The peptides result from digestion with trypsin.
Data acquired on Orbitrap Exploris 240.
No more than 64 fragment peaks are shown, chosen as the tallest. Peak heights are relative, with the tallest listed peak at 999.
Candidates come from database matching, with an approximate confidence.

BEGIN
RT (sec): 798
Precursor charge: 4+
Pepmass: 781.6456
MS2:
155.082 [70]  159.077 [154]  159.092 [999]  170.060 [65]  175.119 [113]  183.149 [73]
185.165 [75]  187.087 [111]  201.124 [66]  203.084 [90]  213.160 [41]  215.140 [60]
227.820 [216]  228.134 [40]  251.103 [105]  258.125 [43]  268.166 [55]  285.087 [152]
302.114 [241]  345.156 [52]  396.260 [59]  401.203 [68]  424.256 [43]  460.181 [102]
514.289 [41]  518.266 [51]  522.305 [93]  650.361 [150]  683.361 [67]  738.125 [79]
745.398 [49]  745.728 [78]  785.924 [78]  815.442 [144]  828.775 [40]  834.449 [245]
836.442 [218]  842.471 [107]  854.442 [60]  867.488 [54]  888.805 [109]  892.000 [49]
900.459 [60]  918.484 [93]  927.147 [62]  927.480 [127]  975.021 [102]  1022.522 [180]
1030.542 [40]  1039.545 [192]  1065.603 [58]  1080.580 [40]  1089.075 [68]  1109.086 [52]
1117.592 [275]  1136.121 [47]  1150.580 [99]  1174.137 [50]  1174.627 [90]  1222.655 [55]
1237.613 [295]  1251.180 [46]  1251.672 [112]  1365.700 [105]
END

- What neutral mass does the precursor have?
  3122.553 Da [(m/z − 1.00728) × 4].

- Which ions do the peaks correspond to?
  175.119 → y_1
522.305 → y_4
650.361 → y_5
836.442 → y_6
1022.522 → y_7
1150.580 → y_8
1237.613 → y_9
1365.700 → y_10
683.361 → y_10^2
854.442 → y_13^2
918.484 → y_14^2
975.021 → y_15^2
1039.545 → y_16^2
1089.075 → y_17^2
1117.592 → y_18^2
745.398 → y_18^3
1174.137 → y_19^2
1222.655 → y_20^2
815.442 → y_20^3
1251.180 → y_21^2
834.449 → y_21^3
888.805 → y_22^3
927.147 → y_23^3
159.077 → b_2
345.156 → b_3
460.181 → b_4
1030.542 → y_16-H2O^2
1080.580 → y_17-NH3^2
1109.086 → y_18-NH3^2
155.082 → internal GP
228.134 → internal NI
258.125 → internal AW
268.166 → internal GPL
302.114 → internal WD
159.092 → imm. W
745.728 → y_18^3 iso1
927.480 → y_23^3 iso1
1251.672 → y_21^2 iso1

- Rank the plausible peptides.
  SAWDYGPLGVELKDNIKSQWWQTFVR
Assignment confidence: 0.99

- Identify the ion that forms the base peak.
  The ion imm. W accounts for m/z 159.092: the immonium ion of tryptophan.

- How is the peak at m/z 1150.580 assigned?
  That peak, m/z 1150.580, is y_8: the last 8 residues (QWWQTFVR), charge 1+.

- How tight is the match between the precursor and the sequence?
  Taking 781.6476 as the calculated m/z, the error equals -2.6 ppm.

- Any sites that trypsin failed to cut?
  2: after K13 and K17.